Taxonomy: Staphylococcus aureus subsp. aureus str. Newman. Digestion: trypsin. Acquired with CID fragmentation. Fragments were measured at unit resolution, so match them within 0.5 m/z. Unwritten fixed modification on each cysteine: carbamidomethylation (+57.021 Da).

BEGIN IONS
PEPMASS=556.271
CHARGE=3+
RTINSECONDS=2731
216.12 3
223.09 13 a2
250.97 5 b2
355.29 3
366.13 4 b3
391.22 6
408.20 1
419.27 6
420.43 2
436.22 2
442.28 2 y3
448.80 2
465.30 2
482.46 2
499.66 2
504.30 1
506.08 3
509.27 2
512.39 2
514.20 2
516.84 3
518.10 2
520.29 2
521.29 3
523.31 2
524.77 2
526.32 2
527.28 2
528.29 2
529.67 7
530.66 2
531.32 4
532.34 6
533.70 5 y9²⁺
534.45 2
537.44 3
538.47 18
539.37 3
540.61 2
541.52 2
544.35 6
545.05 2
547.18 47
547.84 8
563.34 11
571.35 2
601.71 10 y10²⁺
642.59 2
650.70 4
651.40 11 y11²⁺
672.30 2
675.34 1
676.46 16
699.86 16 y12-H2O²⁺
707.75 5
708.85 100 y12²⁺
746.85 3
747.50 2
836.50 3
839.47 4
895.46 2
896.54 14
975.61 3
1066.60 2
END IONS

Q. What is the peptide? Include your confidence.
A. SYDVK[Label:13C(6)15N(2)]PPAETEEQR[Label:13C(6)15N(4)] (0.98)

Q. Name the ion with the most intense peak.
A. For m/z 708.85, the assignment is y12²⁺: the last 12 residues (DVKPPAETEEQR), charge 2+.

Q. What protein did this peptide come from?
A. 2,3-bisphosphoglycerate-dependent phosphoglycerate mutase (gpmA, A6QJQ5), residues 116 to 129.

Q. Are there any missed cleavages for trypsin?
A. Count: 0.

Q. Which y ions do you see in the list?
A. y3, y9, y10, y11 and y12.